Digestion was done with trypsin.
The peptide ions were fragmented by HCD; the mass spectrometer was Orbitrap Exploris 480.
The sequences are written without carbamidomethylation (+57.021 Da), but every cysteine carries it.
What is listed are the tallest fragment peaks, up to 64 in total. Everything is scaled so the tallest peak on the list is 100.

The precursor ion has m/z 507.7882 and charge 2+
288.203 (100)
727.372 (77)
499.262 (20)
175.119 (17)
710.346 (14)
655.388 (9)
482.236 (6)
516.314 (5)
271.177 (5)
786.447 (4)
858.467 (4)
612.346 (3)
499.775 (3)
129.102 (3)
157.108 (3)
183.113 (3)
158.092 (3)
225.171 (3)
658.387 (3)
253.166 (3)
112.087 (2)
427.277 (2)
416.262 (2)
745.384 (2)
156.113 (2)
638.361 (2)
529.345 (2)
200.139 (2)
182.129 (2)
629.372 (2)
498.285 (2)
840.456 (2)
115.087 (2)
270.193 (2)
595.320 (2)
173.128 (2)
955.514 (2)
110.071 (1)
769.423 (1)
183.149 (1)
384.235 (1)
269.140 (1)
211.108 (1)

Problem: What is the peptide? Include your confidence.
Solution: {"RLNDLDIR": 0.99}

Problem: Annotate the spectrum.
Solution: immonium R-NH3 at 112.087 | y1-H2O at 157.108 | y1-NH3 at 158.092 | y1 at 175.119 | b2-NH3 at 253.166 | b2 at 270.193 | y2-NH3 at 271.177 | y2 at 288.203 | b3 at 384.235 | b4-NH3 at 482.236 | b4 at 499.262 | y4 at 516.314 | b5-NH3 at 595.320 | b5 at 612.346 | b6-NH3 at 710.346 | b6 at 727.372 | y6 at 745.384 | b7 at 840.456 | y7 at 858.467

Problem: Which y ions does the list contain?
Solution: y1, y2, y4, y6 and y7.